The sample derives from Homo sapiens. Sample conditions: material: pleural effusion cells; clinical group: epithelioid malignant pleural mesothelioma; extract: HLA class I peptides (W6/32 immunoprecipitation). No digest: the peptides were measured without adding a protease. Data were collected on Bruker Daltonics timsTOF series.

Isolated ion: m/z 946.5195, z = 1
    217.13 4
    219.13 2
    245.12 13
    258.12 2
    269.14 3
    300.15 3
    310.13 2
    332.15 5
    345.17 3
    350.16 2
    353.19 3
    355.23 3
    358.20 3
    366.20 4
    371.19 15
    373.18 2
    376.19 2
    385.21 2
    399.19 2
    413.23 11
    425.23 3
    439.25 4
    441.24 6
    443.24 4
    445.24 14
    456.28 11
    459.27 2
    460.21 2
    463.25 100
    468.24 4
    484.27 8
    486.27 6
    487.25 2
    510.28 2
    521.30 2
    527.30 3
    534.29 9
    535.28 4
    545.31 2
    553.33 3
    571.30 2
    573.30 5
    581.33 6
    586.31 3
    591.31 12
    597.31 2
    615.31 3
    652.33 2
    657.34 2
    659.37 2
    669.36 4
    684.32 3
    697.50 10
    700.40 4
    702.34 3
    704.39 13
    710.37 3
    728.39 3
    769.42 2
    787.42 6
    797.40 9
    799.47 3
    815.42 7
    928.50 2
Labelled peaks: 219.13: y2; 366.20: y3; 463.25: y4; 534.29: y5; 591.31: y6; 704.39: y7; 413.23: b4; 484.27: b5; 581.33: b6; 728.39: b7; 815.42: b8; 445.24: y4-18; 573.30: y6-18; 710.37: b7-18; 797.40: b8-18; 456.28: a5; 553.33: a6; 700.40: a7; 787.42: a8; 928.50: precursor-18; 217.13: int PF-28; 245.12: int PF; 300.15: int EIG; 332.15: int PFS; 371.19: int EIGA; 373.18: int GAPF
Candidate: IEIGAPFSL [99%]
Formula: C45H71N9O13
Mass error: -5.2 ppm
Explained intensity: 71%
Cleavages seen: 7 of 8
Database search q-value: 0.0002
Protein match: Prostaglandin G/H synthase 1 (PTGS1, P23219)
Taxon: Homo sapiens
Measured neutral mass: 945.512 Da
Order not fixed by the main ion series: I1-E2